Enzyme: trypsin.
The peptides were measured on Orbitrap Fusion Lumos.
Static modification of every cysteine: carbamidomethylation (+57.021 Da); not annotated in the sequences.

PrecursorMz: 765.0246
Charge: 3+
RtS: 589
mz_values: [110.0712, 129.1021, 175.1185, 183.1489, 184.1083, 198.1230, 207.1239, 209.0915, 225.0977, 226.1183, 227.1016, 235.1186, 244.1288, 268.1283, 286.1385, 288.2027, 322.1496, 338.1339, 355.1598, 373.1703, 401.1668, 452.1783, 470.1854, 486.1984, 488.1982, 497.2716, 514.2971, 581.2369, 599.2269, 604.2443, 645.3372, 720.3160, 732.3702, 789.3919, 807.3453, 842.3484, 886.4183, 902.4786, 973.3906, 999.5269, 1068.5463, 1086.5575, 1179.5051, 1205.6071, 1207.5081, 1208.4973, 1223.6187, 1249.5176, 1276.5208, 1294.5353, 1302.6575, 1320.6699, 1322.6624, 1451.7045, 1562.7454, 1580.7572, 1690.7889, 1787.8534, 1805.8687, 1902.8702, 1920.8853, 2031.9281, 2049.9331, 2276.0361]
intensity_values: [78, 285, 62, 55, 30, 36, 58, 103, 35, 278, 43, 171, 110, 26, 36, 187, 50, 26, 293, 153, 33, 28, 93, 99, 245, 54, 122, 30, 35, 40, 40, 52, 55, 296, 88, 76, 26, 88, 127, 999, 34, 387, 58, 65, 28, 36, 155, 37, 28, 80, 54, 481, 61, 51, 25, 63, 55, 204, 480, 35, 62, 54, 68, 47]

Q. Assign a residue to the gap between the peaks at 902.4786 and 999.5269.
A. Subtraction gives 97.0483, which matches the residue mass of proline (P) (97.0528).

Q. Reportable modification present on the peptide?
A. No, nothing to report.

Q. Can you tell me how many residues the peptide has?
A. Its length is 20 residues.

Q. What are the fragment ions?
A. 175.1185 y1 +R, 288.2027 y2 +I, 514.2971 y4 +PE, 645.3372 y5 +M, 732.3702 y6 +S, 789.3919 y7 +G, 902.4786 y8 +L, 999.5269 y9 +P, 1086.5575 y10 +S, 1223.6187 y11 +H, 1320.6699 y12 +P, 1451.7045 y13 +M, 1580.7572 y14 +E, 1805.8687 y16 +PQ, 1920.8853 y17 +D, 2049.9331 y18 +E, 244.1288 b2 +DK, 373.1703 b3 +E, 488.1982 b4 +D, 842.3484 b7 +PQE, 973.3906 b8 +M, 1207.5081 b10 +PH, 1294.5353 b11 +S, 497.2716 y4-NH3, 1068.5463 y10-H2O, 1205.6071 y11-H2O, 1302.6575 y12-H2O, 1562.7454 y14-H2O, 1690.7889 y15-H2O, 1787.8534 y16-H2O, 1902.8702 y17-H2O, 2031.9281 y18-H2O, 226.1183 b2-H2O, 227.1016 b2-NH3, 355.1598 b3-H2O, 470.1854 b4-H2O, 1276.5208 b11-H2O, 1179.5051 a10, 207.1239 int. PH-CO, 225.0977 int. HS, 235.1186 int. PH, 322.1496 int. PHS, 486.1984 int. PQEM, 720.3160 int. PQEMPH, 110.0712 imm(H)

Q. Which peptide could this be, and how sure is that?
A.
* DKEDPQEMPHSPLGSMPEIR	very high, 99%

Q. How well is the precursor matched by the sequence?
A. Error in ppm: +0.2 (calculated m/z 765.0244).

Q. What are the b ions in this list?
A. b2, b3, b4, b7, b8, b10 and b11.

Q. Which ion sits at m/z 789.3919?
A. m/z 789.3919, ion y7, the last 7 residues (GSMPEIR), charge 1+.

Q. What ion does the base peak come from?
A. The peak at m/z 999.5269 comes from y9, that is, the last 9 residues (PLGSMPEIR), charge 1+.